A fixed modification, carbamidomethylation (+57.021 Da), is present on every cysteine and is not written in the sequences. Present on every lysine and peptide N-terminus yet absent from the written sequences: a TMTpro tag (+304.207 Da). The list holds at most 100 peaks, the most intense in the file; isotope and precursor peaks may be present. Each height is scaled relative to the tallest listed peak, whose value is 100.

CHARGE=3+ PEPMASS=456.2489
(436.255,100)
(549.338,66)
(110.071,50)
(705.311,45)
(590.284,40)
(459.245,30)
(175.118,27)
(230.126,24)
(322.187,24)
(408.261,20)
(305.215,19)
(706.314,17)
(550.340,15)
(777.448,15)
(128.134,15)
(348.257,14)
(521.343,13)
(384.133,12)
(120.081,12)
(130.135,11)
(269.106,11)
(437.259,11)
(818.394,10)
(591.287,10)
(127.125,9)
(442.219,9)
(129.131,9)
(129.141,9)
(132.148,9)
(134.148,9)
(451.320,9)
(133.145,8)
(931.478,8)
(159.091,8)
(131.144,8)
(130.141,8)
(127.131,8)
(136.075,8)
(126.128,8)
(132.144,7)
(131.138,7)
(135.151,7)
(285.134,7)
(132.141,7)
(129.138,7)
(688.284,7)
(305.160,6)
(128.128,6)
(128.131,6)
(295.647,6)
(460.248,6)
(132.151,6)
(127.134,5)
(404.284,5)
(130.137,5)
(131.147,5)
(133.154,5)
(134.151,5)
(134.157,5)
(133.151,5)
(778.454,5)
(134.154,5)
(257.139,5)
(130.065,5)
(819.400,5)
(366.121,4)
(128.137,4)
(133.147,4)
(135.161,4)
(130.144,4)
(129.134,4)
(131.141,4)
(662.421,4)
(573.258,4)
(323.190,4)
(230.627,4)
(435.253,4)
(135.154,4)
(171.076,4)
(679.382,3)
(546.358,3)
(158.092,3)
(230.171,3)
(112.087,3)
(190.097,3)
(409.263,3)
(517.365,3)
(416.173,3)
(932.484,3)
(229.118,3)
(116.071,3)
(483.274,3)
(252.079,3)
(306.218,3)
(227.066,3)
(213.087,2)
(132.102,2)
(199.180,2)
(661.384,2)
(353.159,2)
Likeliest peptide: MLIDMHFR (prob. 99%)
Mods: only the fixed ones
Explained intensity: 90%
Bonds covered: 7 of 7
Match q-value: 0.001
Source protein: Fragile X messenger ribonucleoprotein 1 (FMR1, Q06787)
Residues whose order the peaks leave open: none
Peak labels: 110.07 is Imm-H; 112.09 is Imm-R-NH3; 120.08 is Imm-F; 126.13 is reporter ion; 127.13 is reporter ion; 127.13 is reporter ion; 127.13 is reporter ion; 128.13 is reporter ion; 128.13 is reporter ion; 128.13 is reporter ion; 128.14 is reporter ion; 129.13 is reporter ion; 129.13 is reporter ion; 129.14 is reporter ion; 129.14 is reporter ion; 130.14 is reporter ion; 130.14 is reporter ion; 130.14 is reporter ion; 130.14 is reporter ion; 131.14 is reporter ion; 131.14 is reporter ion; 131.14 is reporter ion; 131.15 is reporter ion; 132.14 is reporter ion; 132.14 is reporter ion; 132.15 is reporter ion; 132.15 is reporter ion; 133.15 is reporter ion; 133.15 is reporter ion; 133.15 is reporter ion; 133.15 is reporter ion; 134.15 is reporter ion; 134.15 is reporter ion; 134.15 is reporter ion; 134.16 is reporter ion; 135.15 is reporter ion; 135.15 is reporter ion; 135.16 is reporter ion; 158.09 is y1-NH3; 175.12 is y1; 229.12 is int ID; 230.13 is y3++; 230.63 is y3++ isotope; 257.14 is int HF-CO; 269.11 is int MH; 285.13 is int HF; 295.65 is y4++; 305.16 is y2-NH3; 305.22 is intact tag; 306.22 is intact tag isotope; 322.19 is y2; 323.19 is y2 isotope; 353.16 is y5++; 384.13 is int DMH; 408.26 is a1; 409.26 is a1 isotope; 416.17 is int MHF; 436.26 is b1; 437.26 is b1 isotope; 442.22 is y3-NH3; 459.25 is y3; 460.25 is y3 isotope; 521.34 is a2; 549.34 is b2; 550.34 is b2 isotope; 573.26 is y4-NH3; 590.28 is y4; 591.29 is y4 isotope; 662.42 is b3; 688.28 is y5-NH3; 705.31 is y5; 706.31 is y5 isotope; 777.45 is b4; 778.45 is b4 isotope; 818.39 is y6; 819.40 is y6 isotope; 931.48 is y7; 932.48 is y7 isotope

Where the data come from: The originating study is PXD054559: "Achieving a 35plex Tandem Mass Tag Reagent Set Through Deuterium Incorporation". Sample organism: Homo sapiens. Digest: trypsin. The technique used to fragment the peptides was HCD.